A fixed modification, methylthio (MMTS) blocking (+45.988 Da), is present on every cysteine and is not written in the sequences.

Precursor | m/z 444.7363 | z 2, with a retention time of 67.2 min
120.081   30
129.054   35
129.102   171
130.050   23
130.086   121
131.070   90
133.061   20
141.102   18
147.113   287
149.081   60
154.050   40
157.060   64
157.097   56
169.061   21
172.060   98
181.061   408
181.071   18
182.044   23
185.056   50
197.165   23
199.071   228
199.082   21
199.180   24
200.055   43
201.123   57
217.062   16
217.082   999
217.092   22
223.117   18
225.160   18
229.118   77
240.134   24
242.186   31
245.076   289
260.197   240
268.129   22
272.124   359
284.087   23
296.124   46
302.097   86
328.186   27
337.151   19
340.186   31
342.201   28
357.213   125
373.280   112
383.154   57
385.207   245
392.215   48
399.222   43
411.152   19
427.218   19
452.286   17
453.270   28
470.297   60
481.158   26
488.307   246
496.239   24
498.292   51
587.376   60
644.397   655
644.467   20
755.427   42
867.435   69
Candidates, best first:
  DEGVDLLK, very strong
Chemical formula: C38H65N9O15 | Error: -2.2 ppm | Share of listed intensity explained: 68% | Neutral mass: 887.458 Da
Ion assignments:
147.113 → y1
260.197 → y2
373.280 → y3
488.307 → y4
587.376 → y5
644.397 → y6
245.076 → b2
302.097 → b3
129.102 → y1-H2O
130.086 → y1-NH3
242.186 → y2-H2O
470.297 → y4-H2O
755.427 → y7-H2O
284.087 → b3-H2O
383.154 → b4-H2O
217.082 → a2
157.097 → int(GV)
201.123 → int(DL-CO)
229.118 → int(DL)
272.124 → int(GVD)
328.186 → int(VDL)
342.201 → int(DLL)
385.207 → int(GVDL)

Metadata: Sample organism: Marchantia polymorpha. The protease used was trypsin. Mass spectrometer Orbitrap Exploris 480, fragmentation HCD.